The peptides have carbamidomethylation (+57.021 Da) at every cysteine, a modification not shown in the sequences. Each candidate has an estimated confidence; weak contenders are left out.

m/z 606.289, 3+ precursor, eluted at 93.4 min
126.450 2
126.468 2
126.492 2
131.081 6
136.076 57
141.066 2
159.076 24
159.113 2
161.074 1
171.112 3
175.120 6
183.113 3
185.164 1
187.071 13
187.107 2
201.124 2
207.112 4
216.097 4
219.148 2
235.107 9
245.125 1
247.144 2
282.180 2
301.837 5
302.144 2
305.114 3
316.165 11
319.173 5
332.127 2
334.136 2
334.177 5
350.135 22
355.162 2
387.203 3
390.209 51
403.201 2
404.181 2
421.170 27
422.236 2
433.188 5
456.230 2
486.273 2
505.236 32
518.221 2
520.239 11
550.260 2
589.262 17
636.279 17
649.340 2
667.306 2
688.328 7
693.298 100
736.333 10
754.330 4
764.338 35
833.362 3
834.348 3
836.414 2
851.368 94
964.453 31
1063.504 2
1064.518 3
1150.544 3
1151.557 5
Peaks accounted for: y1 at 175.12 | y3 at 319.17 | y4 at 390.21 | y5 at 505.24 | y6 at 636.28 | y7 at 693.30 | y8 at 764.34 | y9 at 851.37 | y10 at 964.45 | y11 at 1063.50 | y12 at 1150.54 | b2 at 187.07 | b3 at 350.14 | b4 at 421.17 | b5 at 520.24 | b6 at 667.31 | b7 at 754.33 | y2-NH3 at 245.13 | y3-NH3 at 302.14 | y9-H2O at 833.36 | y9-NH3 at 834.35 | b3-H2O at 332.13 | b7-H2O at 736.33 | a2 at 159.08 | int(SV-CO) at 159.11 | int(AV) at 171.11 | int(IS-H2O) at 183.11 | int(SV) at 187.11 | int(IS) at 201.12 | int(AY-CO) at 207.11 | int(SAG) at 216.10 | int(VF-CO) at 219.15 | int(AY) at 235.11 | int(VF) at 247.14 | int(YAV) at 334.18 | immonium Y at 136.08
Assignment: DAYAVFSVISAGMDAGSR 99%
Formula: C78H121N21O27S; Theoretical neutral mass: 1815.8461 Da; Matched intensity: 86%; Protein's organism: Sordaria macrospora; Measured neutral mass: 1815.845 Da; Order taken from the database: D1-A2, G16-S17

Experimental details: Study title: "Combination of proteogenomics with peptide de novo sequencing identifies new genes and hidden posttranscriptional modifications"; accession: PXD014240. Organism: Sordaria macrospora. Sample conditions: strain: R19027 (wild type); genotype: wild type; genome: PRJNA391581; material: mycelium; time: 7 days; medium: BMM liquid medium; method: trypsin digestion, pH 8. Peptides were generated by digestion with trypsin.